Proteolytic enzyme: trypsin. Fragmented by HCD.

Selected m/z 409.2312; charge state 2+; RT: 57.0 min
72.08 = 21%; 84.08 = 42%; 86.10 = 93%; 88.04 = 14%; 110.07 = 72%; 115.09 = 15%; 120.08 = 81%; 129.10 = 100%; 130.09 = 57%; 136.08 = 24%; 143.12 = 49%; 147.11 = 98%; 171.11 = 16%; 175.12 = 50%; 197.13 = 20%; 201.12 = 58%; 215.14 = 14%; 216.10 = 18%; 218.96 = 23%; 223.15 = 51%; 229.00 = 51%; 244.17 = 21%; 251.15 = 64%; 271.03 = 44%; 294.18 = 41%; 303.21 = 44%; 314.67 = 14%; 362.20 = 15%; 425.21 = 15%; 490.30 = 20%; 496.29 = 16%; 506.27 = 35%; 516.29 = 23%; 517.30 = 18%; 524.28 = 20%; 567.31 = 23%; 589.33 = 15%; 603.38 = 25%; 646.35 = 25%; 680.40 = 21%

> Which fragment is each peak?
72.08 is Imm-V; 84.08 is Imm-K-NH3; 86.10 is Imm-L/I; 110.07 is Imm-H; 120.08 is Imm-F; 129.10 is y1-H2O; 130.09 is y1-NH3; 147.11 is y1; 201.12 is internal LS; 223.15 is a2; 251.15 is b2; 294.18 is y2; 425.21 is b4; 496.29 is a5; 506.27 is b5-H2O; 524.28 is b5; 567.31 is y5; 680.40 is y6

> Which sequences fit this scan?
HLSSVFK, probability 0.99

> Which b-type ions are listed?
b2, b4 and b5.

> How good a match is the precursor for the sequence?
The deviation from the calculated m/z of 409.2320 is -1.9 ppm.

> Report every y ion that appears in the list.
y1, y2, y5 and y6.